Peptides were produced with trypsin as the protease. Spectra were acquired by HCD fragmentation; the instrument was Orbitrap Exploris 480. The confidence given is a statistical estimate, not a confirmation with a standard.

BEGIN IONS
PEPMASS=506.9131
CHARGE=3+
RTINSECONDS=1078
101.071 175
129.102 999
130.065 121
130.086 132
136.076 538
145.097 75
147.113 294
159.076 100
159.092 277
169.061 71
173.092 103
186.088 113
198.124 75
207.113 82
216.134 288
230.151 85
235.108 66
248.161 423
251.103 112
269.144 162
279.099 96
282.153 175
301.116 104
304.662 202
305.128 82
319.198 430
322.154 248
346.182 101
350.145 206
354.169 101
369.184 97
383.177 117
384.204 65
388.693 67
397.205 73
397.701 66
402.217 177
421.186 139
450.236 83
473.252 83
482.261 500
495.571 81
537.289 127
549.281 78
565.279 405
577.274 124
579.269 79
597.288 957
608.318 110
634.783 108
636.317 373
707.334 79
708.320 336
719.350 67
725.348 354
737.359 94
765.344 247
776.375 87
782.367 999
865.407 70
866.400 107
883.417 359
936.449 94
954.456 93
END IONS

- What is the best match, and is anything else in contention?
  SKWYATGQDYATK
ID confidence: high

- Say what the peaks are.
  y1 (147.113) | y2 (248.161) | y3 (319.198) | y4 (482.261) | y5 (597.288) | y6 (725.348) | y7 (782.367) | y8 (883.417) | y9 (954.456) | b2 (216.134) | b3 (402.217) | b4 (565.279) | b5 (636.317) | b6 (737.359) | b6^2 (369.184) | b7^2 (397.701) | y1-H2O (129.102) | y1-NH3 (130.086) | y2-H2O (230.151) | y6-H2O (707.334) | y6-NH3 (708.320) | y6-H2O^2 (354.169) | y7-NH3 (765.344) | y7-NH3^2 (383.177) | y8-H2O (865.407) | y8-NH3 (866.400) | y9-H2O (936.449) | b2-H2O (198.124) | b3-H2O (384.204) | b6-H2O (719.350) | b7-H2O (776.375) | b7-H2O^2 (388.693) | a5 (608.318) | int. AT-CO (145.097) | int. TG (159.076) | int. AT (173.092) | int. GQ (186.088) | int. YA-CO (207.113) | int. YA (235.108) | int. DY-CO (251.103) | int. DY (279.099) | int. GQD (301.116) | int. WYA (421.186) | int. KWYA (549.281) | immonium Q (101.071) | immonium Y (136.076) | immonium W (159.092)

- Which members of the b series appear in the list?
  b2, b3, b4, b5, b6 and b7.

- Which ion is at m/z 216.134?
  At m/z 216.134: b2, corresponding to the first 2 residues (SK), charge 1+.